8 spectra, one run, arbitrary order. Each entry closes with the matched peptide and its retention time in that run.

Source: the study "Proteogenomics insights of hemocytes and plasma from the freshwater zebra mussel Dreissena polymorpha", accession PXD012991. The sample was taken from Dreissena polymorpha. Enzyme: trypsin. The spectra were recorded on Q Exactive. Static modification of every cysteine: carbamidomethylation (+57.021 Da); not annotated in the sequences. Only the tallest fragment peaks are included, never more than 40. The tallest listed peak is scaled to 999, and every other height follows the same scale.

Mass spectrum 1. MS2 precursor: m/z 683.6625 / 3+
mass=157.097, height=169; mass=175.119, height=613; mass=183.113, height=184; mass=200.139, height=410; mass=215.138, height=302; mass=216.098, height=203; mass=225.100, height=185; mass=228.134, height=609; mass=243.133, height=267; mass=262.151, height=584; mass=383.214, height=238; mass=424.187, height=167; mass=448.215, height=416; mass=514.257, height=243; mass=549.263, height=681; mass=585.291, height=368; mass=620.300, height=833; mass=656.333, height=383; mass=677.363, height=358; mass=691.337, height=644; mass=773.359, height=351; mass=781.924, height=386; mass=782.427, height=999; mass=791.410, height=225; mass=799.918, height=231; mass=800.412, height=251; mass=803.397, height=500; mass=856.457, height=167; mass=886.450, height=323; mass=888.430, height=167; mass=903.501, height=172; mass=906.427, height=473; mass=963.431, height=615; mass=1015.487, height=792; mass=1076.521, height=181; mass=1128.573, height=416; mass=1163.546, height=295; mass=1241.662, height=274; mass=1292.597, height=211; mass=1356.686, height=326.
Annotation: 157.10 [b2] | 175.12 [y1] | 383.21 [y3] | 514.26 [y4] | 585.29 [y5] | 656.33 [y6] | 803.40 [y7] | 886.45 [b8] | 963.43 [y8] | 1076.52 [y9] | 1163.55 [y10] | 1292.60 [y11]
Peptide call: GVLNIEMESLCFAAMAHR (confidence 0.99)
Eluted at 78.4 min

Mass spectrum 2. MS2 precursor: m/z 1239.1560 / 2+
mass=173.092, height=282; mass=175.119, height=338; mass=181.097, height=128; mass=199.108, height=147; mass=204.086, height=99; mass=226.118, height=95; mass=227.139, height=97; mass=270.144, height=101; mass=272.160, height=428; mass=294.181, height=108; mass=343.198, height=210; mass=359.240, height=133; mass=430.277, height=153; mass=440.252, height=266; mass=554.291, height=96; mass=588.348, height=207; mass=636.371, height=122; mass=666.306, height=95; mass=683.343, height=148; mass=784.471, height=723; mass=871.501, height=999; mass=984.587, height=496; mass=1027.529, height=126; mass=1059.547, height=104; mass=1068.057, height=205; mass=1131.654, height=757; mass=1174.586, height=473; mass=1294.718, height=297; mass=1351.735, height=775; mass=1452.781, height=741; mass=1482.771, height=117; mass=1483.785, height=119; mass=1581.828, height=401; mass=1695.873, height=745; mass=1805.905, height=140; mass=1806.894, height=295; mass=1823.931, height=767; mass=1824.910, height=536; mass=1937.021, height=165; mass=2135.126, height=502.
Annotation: 173.09 [b2] | 175.12 [y1] | 181.10 [internal PT-H2O] | 199.11 [internal PT] | 270.14 [internal APT] | 272.16 [b3] | 343.20 [b4] | 359.24 [y3] | 430.28 [y4] | 440.25 [b5] | 554.29 [internal PTIQN] | 588.35 [y6] | 636.37 [b7-H2O] | 784.47 [y8] | 871.50 [y9] | 984.59 [y10] | 1059.55 [y20-NH3++] | 1068.06 [y20++] | 1131.65 [y11] | 1294.72 [y12] | 1351.74 [y13] | 1452.78 [y14] | 1581.83 [y15] | 1695.87 [y16] | 1805.91 [y17-H2O] | 1806.89 [y17-NH3] | 1823.93 [y17] | 1937.02 [y18] | 2135.13 [y20]
Peptide call: TAVAPTIQNETGYFISPVSAAALR (confidence 0.99)
Eluted at 78.5 min

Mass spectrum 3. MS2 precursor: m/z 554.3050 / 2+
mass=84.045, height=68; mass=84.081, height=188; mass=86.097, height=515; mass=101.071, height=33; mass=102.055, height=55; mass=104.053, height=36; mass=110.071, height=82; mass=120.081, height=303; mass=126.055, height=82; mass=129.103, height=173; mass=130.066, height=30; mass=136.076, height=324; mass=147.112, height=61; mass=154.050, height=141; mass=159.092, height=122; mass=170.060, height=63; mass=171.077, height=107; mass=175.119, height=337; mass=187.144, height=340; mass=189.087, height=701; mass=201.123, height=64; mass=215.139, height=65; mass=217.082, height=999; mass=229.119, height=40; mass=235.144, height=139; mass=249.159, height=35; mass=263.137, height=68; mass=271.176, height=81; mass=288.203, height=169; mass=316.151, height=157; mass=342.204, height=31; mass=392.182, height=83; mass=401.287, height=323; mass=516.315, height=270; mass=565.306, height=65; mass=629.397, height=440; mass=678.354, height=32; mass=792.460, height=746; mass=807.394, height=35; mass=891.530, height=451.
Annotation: 84.05 [Imm-E-H2O] | 86.10 [Imm-L/I] | 102.06 [Imm-E] | 136.08 [Imm-Y] | 175.12 [y1] | 189.09 [a2] | 201.12 [internal EV-CO] | 217.08 [b2] | 229.12 [internal EV] | 235.14 [internal VY-CO] | 263.14 [internal VY] | 271.18 [y2-NH3] | 288.20 [y2] | 316.15 [b3] | 342.20 [internal LDL] | 392.18 [internal EVY] | 401.29 [y3] | 516.32 [y4] | 629.40 [y5] | 792.46 [y6] | 891.53 [y7]
Peptide call: SEVYLDLLR (confidence 0.99)
Eluted at 73.4 min

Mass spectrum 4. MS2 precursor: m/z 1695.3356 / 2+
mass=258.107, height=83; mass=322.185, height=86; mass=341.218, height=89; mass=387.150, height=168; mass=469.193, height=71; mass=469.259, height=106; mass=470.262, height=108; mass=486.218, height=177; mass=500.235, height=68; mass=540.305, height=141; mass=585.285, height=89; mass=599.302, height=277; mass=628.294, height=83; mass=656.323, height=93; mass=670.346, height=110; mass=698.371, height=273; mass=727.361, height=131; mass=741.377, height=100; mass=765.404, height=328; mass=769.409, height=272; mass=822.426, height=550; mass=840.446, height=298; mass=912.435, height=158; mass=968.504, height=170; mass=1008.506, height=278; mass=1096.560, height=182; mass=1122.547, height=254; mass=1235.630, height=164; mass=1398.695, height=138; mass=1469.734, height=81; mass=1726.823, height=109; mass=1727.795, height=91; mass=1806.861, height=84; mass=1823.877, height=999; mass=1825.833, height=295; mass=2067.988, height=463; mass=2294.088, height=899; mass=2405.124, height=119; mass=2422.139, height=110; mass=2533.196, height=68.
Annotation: 258.11 [internal QE] | 322.19 [y2] | 341.22 [b3] | 387.15 [internal QEE] | 469.26 [y3] | 470.26 [b4] | 486.22 [internal VQEE] | 599.30 [b5] | 698.37 [b6] | 765.40 [y7] | 769.41 [b7] | 822.43 [y8] | 840.45 [b8] | 912.44 [y16++] | 968.50 [b9] | 1008.51 [y9] | 1096.56 [b10] | 1122.55 [y10] | 1235.63 [y11] | 1398.70 [y12] | 1469.73 [y13] | 1726.82 [y15] | 1823.88 [y16] | 2067.99 [y18] | 2294.09 [y20] | 2405.12 [y21-NH3] | 2422.14 [y21] | 2533.20 [y22-NH3]
Peptide call: IVQEEVAAQQPEPFPPCAYLNWGPGAAFFR (confidence 0.90)
Eluted at 86.8 min

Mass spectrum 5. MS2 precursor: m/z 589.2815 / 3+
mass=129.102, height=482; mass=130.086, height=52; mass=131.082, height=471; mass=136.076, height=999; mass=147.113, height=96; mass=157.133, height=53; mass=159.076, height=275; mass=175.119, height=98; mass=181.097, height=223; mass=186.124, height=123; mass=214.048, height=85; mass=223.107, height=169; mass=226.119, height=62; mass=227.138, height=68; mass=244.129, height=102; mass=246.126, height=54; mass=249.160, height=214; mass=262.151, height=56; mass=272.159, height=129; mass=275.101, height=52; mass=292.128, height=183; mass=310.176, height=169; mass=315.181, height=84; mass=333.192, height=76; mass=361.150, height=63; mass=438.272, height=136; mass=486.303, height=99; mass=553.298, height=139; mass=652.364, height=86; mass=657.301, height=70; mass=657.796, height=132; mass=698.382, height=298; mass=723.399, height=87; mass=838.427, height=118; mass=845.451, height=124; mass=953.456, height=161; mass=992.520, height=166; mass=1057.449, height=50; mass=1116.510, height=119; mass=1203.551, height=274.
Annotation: 129.10 [y1-H2O] | 130.09 [y1-NH3] | 131.08 [a2] | 136.08 [Imm-Y] | 147.11 [y1] | 159.08 [b2] | 244.13 [internal DK] | 272.16 [b3] | 292.13 [internal YQ] | 310.18 [y2] | 438.27 [y3] | 553.30 [y4] | 652.36 [y5] | 657.30 [y11-H2O++] | 657.80 [y11-NH3++] | 723.40 [y6] | 838.43 [y7] | 953.46 [y8] | 1116.51 [y9] | 1203.55 [y10]
Peptide call: SALYQSYDDAVDKYK (confidence 0.99)
Eluted at 49.7 min

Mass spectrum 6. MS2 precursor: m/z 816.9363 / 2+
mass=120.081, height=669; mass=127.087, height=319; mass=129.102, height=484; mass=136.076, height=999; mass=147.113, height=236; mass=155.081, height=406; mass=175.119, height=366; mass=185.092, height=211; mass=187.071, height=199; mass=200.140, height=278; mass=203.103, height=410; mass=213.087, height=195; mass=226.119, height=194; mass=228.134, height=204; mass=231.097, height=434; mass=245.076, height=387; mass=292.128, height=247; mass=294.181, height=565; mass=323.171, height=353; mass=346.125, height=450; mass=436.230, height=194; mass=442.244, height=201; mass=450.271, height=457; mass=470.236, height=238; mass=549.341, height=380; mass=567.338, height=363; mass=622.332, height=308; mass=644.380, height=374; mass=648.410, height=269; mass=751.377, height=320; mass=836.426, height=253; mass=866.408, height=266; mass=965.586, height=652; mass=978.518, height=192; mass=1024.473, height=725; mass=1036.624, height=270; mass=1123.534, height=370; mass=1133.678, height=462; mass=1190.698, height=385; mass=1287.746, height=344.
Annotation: 120.08 [Imm-F] | 127.09 [internal PG-CO] | 129.10 [y1-H2O] | 147.11 [y1] | 155.08 [internal PG] | 203.10 [a2] | 213.09 [b2-H2O] | 226.12 [internal GPA] | 231.10 [b2] | 245.08 [internal ED] | 294.18 [y2] | 323.17 [internal PGPA] | 346.13 [b3] | 450.27 [y4] | 549.34 [y5] | 567.34 [y11++] | 644.38 [y13++] | 648.41 [y6] | 965.59 [y9] | 1036.62 [y10] | 1133.68 [y11] | 1190.70 [y12] | 1287.75 [y13]
Peptide call: TEDPGPAFGLVVGVFK (confidence 0.99)
Probably co-isolated: EADELFAAGEYQVGTDESVFNR (3+), giving 175.12 [y1] | 436.23 [y3] | 622.33 [y5] | 751.38 [y6] | 866.41 [y7] | 1024.47 [y9] | 1123.53 [y10]
Eluted at 83.0 min

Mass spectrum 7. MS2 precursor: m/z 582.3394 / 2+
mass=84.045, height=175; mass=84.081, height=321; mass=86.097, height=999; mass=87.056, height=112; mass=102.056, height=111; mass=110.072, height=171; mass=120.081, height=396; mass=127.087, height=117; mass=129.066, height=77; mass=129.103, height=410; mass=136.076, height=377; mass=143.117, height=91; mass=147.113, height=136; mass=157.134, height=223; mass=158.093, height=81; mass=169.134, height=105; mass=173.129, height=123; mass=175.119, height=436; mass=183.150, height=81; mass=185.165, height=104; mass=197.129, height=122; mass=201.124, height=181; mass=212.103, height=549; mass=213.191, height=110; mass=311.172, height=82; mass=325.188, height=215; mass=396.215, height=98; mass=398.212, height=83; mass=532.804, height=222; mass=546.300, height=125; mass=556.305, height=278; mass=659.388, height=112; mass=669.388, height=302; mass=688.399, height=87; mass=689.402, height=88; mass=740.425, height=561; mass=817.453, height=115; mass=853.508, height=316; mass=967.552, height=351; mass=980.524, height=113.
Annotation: 86.10 [Imm-L/I] | 87.06 [Imm-N] | 110.07 [Imm-H] | 158.09 [y1-NH3] | 169.13 [a2] | 175.12 [y1] | 197.13 [b2] | 212.10 [internal PN] | 311.17 [b3] | 325.19 [internal PNI] | 532.80 [y9++] | 556.31 [y4] | 669.39 [y5] | 740.43 [y6] | 853.51 [y7] | 967.55 [y8]
Peptide call: VPNIAIHLMR (confidence 0.99)
Eluted at 55.0 min

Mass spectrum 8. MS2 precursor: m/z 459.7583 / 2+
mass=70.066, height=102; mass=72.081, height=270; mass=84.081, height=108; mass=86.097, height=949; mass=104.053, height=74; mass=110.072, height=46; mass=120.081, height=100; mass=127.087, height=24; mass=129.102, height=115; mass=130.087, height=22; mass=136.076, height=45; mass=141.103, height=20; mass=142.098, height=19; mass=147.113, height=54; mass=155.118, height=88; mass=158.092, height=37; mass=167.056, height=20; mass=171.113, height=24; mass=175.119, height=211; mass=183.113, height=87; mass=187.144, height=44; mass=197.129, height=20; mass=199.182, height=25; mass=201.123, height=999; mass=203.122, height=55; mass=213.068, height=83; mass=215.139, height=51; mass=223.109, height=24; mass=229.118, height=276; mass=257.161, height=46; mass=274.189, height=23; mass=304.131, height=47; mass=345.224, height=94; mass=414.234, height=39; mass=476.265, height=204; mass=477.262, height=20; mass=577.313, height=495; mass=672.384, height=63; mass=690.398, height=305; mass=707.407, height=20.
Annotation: 72.08 [Imm-V] | 86.10 [Imm-L/I] | 104.05 [Imm-M] | 158.09 [y1-NH3] | 171.11 [internal AV] | 175.12 [y1] | 187.14 [internal LT-CO] | 197.13 [internal LT-H2O] | 201.12 [a2] | 215.14 [internal LT] | 229.12 [b2] | 257.16 [y2-NH3] | 274.19 [y2] | 304.13 [internal TMA] | 345.22 [y3] | 476.27 [y4] | 577.31 [y5] | 672.38 [y6-H2O] | 690.40 [y6]
Peptide call: DLLTMAVR (confidence 0.99)
Eluted at 67.4 min